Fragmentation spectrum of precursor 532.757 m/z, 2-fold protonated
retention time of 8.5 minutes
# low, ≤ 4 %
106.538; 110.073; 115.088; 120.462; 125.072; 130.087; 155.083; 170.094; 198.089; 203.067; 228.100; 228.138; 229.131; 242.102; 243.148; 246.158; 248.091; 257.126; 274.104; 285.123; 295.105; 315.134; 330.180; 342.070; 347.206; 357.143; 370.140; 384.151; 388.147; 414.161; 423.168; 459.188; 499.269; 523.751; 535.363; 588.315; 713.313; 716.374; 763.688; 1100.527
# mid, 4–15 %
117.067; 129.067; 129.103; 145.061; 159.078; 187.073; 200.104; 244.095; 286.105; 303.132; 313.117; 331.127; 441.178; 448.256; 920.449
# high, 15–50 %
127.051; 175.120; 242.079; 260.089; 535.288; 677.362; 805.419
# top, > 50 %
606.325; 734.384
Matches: {"GSDAGAASTTAR": "very high"}
Molecular formula: C40H69N15O19
Share of listed intensity explained: 87%
Backbone bonds with an ion: 10 of 11
From protein: Short-chain specific acyl-CoA dehydrogenase, mitochondrial (ACADS, P16219)
Residues: 160-171
Protein's organism: Homo sapiens
Residues the ladder does not order: G1-S2
Annotated peaks: 117.07 -> a2 | 127.05 -> b2-H2O | 129.07 -> int AG | 145.06 -> b2 | 159.08 -> int AS | 175.12 -> y1 | 187.07 -> int DA | 200.10 -> int AGA | 203.07 -> int SD | 229.13 -> y2-NH3 | 242.08 -> b3-H2O | 244.10 -> int DAG | 246.16 -> y2 | 260.09 -> b3 | 274.10 -> int SDA | 303.13 -> a4 | 313.12 -> b4-H2O | 315.13 -> int DAGA | 330.18 -> y3-NH3 | 331.13 -> b4 | 347.21 -> y3 | 370.14 -> b5-H2O | 388.15 -> b5 | 441.18 -> b6-H2O | 448.26 -> y4 | 459.19 -> b6 | 523.75 -> precursor-H2O²⁺ | 535.29 -> y5 | 588.32 -> y6-H2O | 606.33 -> y6 | 677.36 -> y7 | 716.37 -> y8-H2O | 734.38 -> y8 | 805.42 -> y9 | 920.45 -> y10

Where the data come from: Sample source (organism): Homo sapiens. Ion dissociation was performed by HCD.